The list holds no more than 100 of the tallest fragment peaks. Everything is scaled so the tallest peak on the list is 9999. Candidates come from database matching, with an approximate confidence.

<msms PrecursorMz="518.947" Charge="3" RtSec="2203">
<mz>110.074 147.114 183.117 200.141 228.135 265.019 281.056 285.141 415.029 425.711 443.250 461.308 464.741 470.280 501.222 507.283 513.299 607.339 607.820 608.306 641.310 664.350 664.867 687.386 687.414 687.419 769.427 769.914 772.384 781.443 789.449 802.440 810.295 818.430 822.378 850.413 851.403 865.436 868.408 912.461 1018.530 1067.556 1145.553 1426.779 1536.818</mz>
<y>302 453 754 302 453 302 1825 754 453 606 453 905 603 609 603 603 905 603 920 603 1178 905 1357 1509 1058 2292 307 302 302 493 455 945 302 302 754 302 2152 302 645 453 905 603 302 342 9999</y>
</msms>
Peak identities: 851.403 (b7-NH3) | 687.414 (y6) | 802.440 (y7) | 607.820 (y10++) | 461.308 (y4) | 664.350 (y11++) | 470.280 (b4-H2O) | 425.711 (b7-H2O++) | 607.339 (b5-H2O) | 1067.556 (y9) | 147.114 (y1) | 228.135 (b2) | 912.461 (y8-H2O) | 1426.779 (y12) | 110.074 (imm(H)) | 200.141 (a2) | 850.413 (b7-H2O)
Suggested sequence: QVLFHQDPESVKK
Conf.: secure, 99%
Not ruled out: n/a
Mods: none
Calculated mass: 1553.8202 Da
Backbone bonds with an ion: 8 of 12
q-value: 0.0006
Organism: Fasciola hepatica
Precursor neutral mass: 1553.819 Da

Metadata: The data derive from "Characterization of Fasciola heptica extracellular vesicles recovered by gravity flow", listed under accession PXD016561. Species: Fasciola hepatica. Conditions of this sample: material: extracellular vesicles from excretory-secretory products; time: adult stage, 5 h culture; extract: gravity flow dialysis isolation. For digestion, trypsin was used.